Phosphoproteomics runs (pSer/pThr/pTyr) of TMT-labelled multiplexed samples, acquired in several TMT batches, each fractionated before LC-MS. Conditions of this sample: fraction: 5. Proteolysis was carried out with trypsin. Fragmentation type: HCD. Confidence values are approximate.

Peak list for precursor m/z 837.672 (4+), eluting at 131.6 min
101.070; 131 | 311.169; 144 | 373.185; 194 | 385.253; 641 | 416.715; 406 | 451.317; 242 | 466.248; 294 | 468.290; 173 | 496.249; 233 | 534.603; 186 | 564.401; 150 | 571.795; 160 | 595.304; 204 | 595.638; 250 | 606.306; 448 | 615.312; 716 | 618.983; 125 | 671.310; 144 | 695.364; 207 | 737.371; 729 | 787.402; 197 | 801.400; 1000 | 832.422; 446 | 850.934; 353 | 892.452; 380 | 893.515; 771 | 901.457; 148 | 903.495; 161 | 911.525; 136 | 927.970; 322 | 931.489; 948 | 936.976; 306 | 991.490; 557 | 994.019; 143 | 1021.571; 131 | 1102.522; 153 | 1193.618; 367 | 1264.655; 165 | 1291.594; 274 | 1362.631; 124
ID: [TMTpro]-FGGEHVPNSPFQVTALAGDQPTVQT[Phospho]PLR 0.98
Modified residues: a TMTpro tag on the N-terminus and phosphorylation on T25 | Matched intensity: 87% | Backbone bonds with an ion: 14 of 27 | Order not shown by the fragments: F1-E4, P7-N8, P10-F11, G18-Q20, P21-T25, P26-R28
Fragment assignments:
- 101.070: imm(Q)
- 311.169: VPN internal
- 373.185: PFQ internal
- 385.253: y3+
- 416.715: b5++
- 466.248: b6++
- 468.290: y4-H3PO4+
- 496.249: y8++
- 571.795: b8++
- 606.306: b9-H2O++
- 615.312: b9++
- 671.310: PNSPFQ internal
- 695.364: b4+
- 737.371: b11++
- 801.400: b12++
- 832.422: b5+
- 850.934: b13++
- 892.452: b14-H2O++
- 893.515: y8-H3PO4+
- 901.457: b14++
- 903.495: a6+
- 927.970: b15-H2O++
- 931.489: b6+
- 936.976: b15++
- 991.490: y8+
- 1021.571: y9-H3PO4+
- 1102.522: y9-NH3+
- 1193.618: y11-H3PO4+
- 1264.655: y12-H3PO4+
- 1291.594: y11+
- 1362.631: y12+